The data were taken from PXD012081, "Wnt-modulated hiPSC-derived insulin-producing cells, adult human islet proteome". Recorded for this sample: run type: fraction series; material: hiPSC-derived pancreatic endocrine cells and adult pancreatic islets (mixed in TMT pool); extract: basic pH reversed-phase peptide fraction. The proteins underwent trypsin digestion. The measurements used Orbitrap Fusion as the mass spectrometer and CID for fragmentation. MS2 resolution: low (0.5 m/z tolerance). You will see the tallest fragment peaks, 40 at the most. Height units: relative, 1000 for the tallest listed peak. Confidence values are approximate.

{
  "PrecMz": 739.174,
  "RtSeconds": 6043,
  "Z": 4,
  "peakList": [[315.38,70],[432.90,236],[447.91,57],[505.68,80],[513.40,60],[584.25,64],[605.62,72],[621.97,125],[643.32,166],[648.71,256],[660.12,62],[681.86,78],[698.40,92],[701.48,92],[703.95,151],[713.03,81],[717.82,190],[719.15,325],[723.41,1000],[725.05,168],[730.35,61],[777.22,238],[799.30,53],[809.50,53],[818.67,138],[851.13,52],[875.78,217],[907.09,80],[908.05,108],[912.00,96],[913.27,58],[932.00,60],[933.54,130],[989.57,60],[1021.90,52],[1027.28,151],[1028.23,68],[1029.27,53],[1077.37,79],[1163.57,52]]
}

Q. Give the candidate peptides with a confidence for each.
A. [+229.1629]-VLAGQTLDINM[+15.9949]AGEPK[+229.1629]PDRPK[+229.1629] - very high

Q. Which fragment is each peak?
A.
- y3++, 315.38
- b3, 513.40
- y12+++, 605.62
- y13+++, 643.32
- y7++, 648.71
- b5, 698.40
- b11++, 701.48
- y8++, 713.03
- y15+++, 719.15
- y10++, 777.22
- b6, 799.30
- y20+++, 875.78
- y14++, 1021.90